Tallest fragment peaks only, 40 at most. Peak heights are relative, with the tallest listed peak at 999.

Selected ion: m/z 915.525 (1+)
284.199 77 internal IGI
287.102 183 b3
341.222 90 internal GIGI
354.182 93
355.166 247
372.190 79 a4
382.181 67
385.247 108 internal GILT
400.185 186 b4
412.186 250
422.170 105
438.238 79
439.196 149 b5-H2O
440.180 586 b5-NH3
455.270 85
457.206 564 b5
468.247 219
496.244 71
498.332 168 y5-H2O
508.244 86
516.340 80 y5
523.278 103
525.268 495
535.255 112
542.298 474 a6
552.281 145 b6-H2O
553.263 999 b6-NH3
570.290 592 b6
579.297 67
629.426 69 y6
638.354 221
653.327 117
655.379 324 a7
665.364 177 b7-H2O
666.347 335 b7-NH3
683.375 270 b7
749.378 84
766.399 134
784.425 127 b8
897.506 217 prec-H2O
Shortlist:
  DNGIGILTL (confidence 0.99)
PTMs: none
Monoisotopic mass: 914.5073 Da
Intensity explained: 69%
Backbone bonds with an ion: 6 of 8
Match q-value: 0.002
From protein: Ethylmalonyl-CoA decarboxylase (ECHDC1, Q9NTX5)
Observed mass: 914.518 Da

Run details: Sample from Homo sapiens. Recorded for this sample: material: pancreatic islets; clinical group: non-diabetic donor; treatment: none (untreated); extract: HLA class I-bound peptides (W6/32 immunoprecipitation). The workflow contained no protease digestion step. Source instrument: timsTOF SCP.